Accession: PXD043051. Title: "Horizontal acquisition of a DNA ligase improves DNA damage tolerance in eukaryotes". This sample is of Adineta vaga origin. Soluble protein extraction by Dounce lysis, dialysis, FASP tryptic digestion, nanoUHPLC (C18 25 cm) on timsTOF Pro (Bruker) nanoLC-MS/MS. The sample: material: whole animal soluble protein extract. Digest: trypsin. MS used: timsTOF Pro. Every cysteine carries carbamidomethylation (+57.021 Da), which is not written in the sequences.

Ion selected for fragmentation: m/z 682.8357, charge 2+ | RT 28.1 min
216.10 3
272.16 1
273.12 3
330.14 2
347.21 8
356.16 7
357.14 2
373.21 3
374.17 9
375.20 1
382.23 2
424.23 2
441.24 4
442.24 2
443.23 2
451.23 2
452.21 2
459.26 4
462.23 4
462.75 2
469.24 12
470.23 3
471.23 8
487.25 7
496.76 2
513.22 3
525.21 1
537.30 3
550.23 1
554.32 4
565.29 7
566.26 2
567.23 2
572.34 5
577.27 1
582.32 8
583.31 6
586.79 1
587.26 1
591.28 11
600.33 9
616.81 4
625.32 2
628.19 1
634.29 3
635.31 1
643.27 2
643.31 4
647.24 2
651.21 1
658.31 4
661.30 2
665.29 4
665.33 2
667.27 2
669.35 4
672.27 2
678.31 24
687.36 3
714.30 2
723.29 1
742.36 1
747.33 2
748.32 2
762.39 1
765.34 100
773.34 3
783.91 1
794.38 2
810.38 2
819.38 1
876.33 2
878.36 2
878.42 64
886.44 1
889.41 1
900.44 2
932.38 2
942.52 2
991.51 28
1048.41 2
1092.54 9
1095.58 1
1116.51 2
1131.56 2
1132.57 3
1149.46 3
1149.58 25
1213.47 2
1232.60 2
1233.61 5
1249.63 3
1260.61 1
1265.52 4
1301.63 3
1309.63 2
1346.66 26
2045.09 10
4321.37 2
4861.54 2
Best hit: NTGTLLSSEDATR
Probability: 0.99
Calculated mass: 1363.6579 Da
Intensity explained: 68%
Cleavages seen: 9 of 12
Peak annotations: y7 = 765.34; y8 = 878.42; y9 = 991.51; y11 = 1149.58; y6 = 678.31; b5-H2O = 469.24; y5 = 591.28; y10 = 1092.54; b4 = 374.17; b6 = 600.33; b6-H2O = 582.32; y3 = 347.21; b5 = 487.25; b4-H2O = 356.16; b6-NH3 = 583.31; a6 = 572.34; y12-NH3 = 1233.61; y4 = 462.23; a5 = 459.26; b7-H2O = 669.35; y12-H2O^2+ = 616.81; b2 = 216.10; b3 = 273.12; b7 = 687.36; y11-NH3 = 1132.57; b5-NH3 = 470.23; TGTL internal = 373.21; y11-H2O = 1131.56; b4-NH3 = 357.14; y7-H2O = 747.33; y7-NH3 = 748.32; y12-H2O = 1232.60; GTL internal = 272.16